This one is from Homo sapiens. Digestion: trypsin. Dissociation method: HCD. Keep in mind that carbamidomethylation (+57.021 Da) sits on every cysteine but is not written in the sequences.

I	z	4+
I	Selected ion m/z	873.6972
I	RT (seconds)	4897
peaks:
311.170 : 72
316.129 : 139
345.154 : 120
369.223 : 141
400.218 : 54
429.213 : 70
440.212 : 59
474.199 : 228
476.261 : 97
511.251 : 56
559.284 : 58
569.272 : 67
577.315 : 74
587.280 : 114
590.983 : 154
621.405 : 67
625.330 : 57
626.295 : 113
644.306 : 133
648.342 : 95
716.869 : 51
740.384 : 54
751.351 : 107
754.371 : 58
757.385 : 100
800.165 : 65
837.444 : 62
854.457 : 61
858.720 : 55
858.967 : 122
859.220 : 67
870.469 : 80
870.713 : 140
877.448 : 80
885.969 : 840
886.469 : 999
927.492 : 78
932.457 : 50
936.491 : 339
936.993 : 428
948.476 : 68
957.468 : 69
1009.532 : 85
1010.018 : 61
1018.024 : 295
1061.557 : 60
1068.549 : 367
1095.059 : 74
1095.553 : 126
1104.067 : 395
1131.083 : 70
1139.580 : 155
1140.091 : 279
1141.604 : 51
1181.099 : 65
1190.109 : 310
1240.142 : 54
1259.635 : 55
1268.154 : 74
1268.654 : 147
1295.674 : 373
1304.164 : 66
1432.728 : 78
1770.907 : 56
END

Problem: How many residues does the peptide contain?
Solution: Residue count: 33.

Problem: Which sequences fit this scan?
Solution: SAWELGIEAGVTAATYTPGALHPHLAHYHAPPR
Chance of being right: 99%

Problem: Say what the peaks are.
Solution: 369.223 y_3, 577.315 y_5, 740.384 y_6, 877.448 y_7, 948.476 y_8, 1061.557 y_9, 400.218 y_10³⁺, 1295.674 y_11, 648.342 y_11²⁺, 1432.728 y_12, 716.869 y_12²⁺, 837.444 y_15²⁺, 1770.907 y_16, 885.969 y_16²⁺, 590.983 y_16³⁺, 936.491 y_17²⁺, 1018.024 y_18²⁺, 1068.549 y_19²⁺, 1104.067 y_20²⁺, 1139.580 y_21²⁺, 1190.109 y_22²⁺, 1268.154 y_24²⁺, 345.154 b_3, 474.199 b_4, 587.280 b_5, 644.306 b_6, 757.385 b_7, 957.468 b_9, 927.492 y_17-H2O²⁺, 1095.059 y_20-H2O²⁺, 1131.083 y_21-NH3²⁺, 1181.099 y_22-H2O²⁺, 1259.635 y_24-NH3²⁺, 569.272 b_5-H2O, 626.295 b_6-H2O, 1095.553 b_11-H2O, 559.284 a_5, 316.129 internal WE, 429.213 internal WEL, 476.261 internal PGALH, 886.469 y_16²⁺ 13C, 936.993 y_17²⁺ 13C, 1140.091 y_21²⁺ 13C, 1268.654 y_24²⁺ 13C

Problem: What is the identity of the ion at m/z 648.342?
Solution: The ion at m/z 648.342 is y_11²⁺, corresponding to the last 11 residues (PHLAHYHAPPR), charge 2+.

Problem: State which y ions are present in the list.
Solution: y3, y5, y6, y7, y8, y9, y10, y11, y12, y15, y16, y17, y18, y19, y20, y21, y22 and y24.